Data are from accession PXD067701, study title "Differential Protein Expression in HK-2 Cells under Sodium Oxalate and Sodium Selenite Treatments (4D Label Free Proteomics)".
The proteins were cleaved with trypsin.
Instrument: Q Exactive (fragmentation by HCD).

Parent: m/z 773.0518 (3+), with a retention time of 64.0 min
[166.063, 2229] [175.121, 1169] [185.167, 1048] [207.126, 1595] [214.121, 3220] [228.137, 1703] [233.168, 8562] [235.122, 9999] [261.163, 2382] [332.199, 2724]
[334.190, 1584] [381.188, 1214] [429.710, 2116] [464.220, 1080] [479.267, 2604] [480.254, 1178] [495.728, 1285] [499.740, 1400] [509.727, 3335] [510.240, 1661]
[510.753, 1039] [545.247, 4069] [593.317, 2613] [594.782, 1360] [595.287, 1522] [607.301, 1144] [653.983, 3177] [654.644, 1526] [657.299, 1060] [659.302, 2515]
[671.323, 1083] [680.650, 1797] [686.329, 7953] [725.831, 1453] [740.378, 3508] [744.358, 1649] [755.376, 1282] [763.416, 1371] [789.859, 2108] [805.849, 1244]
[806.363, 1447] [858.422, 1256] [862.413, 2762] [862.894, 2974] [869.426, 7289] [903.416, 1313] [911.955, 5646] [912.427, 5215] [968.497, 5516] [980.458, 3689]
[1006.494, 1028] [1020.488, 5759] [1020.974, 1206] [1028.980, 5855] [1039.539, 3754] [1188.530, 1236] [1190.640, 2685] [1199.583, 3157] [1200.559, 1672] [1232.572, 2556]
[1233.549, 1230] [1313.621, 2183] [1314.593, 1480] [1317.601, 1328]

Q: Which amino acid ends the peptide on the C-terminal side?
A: The residue is lysine (K).

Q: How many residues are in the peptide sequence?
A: Length: 19 residues.

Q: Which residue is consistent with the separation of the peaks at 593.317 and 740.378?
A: The gap equals 147.061 and corresponds to phenylalanine (F), which has a residue mass of 147.068.

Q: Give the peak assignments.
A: y3 at 332.199, y4 at 479.267, y5 at 593.317, y6 at 740.378, y7 at 869.426, y8 at 968.497, y9 at 1039.539, y10 at 1199.583, y11 at 1313.621, y11²⁺ at 657.299, y12²⁺ at 725.831, y13²⁺ at 805.849, y16²⁺ at 980.458, y17²⁺ at 1028.980, y17³⁺ at 686.329, b2 at 261.163, b14²⁺ at 862.894, y15-NH3²⁺ at 903.416, y17-NH3²⁺ at 1020.488, a2 at 233.168, PHV internal at 334.190

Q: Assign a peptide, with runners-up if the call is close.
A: LFPHVLC[Carbamidomethyl]HNC[Carbamidomethyl]AVEFNFGQK 0.99